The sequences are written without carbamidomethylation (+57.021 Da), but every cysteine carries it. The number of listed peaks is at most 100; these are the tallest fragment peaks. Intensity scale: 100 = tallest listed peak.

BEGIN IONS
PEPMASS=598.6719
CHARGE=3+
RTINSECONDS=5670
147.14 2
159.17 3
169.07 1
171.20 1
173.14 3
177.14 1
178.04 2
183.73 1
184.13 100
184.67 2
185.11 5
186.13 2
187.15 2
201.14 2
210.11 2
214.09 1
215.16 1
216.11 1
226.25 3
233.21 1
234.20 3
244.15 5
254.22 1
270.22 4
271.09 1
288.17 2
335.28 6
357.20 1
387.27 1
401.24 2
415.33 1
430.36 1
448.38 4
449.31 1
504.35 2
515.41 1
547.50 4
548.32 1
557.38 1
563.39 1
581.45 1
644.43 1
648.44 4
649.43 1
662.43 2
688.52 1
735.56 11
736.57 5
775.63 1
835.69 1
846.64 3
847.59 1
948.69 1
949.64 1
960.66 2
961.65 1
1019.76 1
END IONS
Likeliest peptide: ASLDKFLANVSTVLTSK (0.99)
Chemical formula: C80H136N20O26
Intensity explained: 27%
Cleavages seen: 10 of 16
Termini: one end was not made by the enzyme
Order not fixed by the main ion series: A1-S2, L3-F6, L7-A8, S16-K17
Peak annotations: 159.17 = b2; 234.20 = y2; 244.15 = a3; 335.28 = y3; 448.38 = y4; 449.31 = y4 isotope; 547.50 = y5; 548.32 = y5 isotope; 648.44 = y6; 649.43 = y6 isotope; 662.43 = b6; 735.56 = y7; 736.57 = y7 isotope; 846.64 = b8; 847.59 = b8 isotope; 960.66 = b9; 961.65 = b9 isotope

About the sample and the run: The sample was digested using trypsin. Precursors were fragmented using HCD. Fragment tolerance: 0.5 m/z.